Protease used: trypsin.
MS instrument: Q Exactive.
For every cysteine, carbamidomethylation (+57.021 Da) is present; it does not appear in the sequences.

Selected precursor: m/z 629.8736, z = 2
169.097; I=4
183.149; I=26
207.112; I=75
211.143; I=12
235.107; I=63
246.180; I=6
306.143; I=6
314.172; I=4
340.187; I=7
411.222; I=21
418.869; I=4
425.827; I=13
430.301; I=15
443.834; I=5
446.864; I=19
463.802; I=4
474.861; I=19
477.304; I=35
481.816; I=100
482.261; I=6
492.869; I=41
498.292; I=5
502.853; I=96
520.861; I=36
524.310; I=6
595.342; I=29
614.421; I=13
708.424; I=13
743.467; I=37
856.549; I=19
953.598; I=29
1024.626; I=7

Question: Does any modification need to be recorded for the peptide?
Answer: The answer is no.

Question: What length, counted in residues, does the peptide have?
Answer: Number of residues: 12.

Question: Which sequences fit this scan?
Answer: AYAPLEAIALVK 99%

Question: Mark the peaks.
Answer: 207.112 (a2), 235.107 (b2), 246.180 (y2), 306.143 (b3), 314.172 (LEA internal), 340.187 (PLE internal), 411.222 (APLE internal), 430.301 (y4), 477.304 (y9(2+)), 524.310 (PLEAI internal), 595.342 (PLEAIA internal), 614.421 (y6), 743.467 (y7), 856.549 (y8), 953.598 (y9)

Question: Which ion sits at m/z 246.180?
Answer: The m/z 246.180 peak is y2, meaning the last 2 residues (VK), charge 1+.

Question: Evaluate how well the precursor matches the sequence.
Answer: Theoretical m/z 629.8739; mass error -0.5 ppm.

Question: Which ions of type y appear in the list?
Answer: y2, y4, y6, y7, y8 and y9.